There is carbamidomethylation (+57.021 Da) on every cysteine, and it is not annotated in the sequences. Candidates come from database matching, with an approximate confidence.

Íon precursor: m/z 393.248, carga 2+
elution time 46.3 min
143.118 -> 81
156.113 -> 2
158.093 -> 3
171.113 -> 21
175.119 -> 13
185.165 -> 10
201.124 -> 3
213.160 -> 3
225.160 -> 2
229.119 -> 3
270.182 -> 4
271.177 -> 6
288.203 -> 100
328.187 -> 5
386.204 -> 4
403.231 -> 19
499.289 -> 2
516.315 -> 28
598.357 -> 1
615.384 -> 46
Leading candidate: GIVLDLR
Estimated confidence: almost certain
Modified residues: none; Chemical formula: C35H64N10O10; Calculated mass: 784.4807 Da; Share of listed intensity explained: 99%; Bond coverage: 5 of 6; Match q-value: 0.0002; From protein: Carboxy-terminal-processing protease (prc2, A0AA86DYI4); Position in protein: 229-235; Precursor neutral mass: 784.481 Da
Marked peaks: 288.20 y2 | 143.12 a2 | 615.38 y5 | 516.32 y4 | 171.11 b2 | 403.23 y3 | 175.12 y1 | 185.17 int IV-CO | 271.18 y2-NH3 | 328.19 int VLD | 270.18 b3 | 386.20 y3-NH3 | 158.09 y1-NH3 | 213.16 int IV | 229.12 int LD | 201.12 int LD-CO | 499.29 y4-NH3 | 598.36 y5-NH3

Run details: The study covers Sulfurospirillum multivorans and Sulfurospirillum cavolei NBRC 109482. Enzyme used for proteolysis: trypsin. Fragmentation: HCD; instrument: Orbitrap Fusion.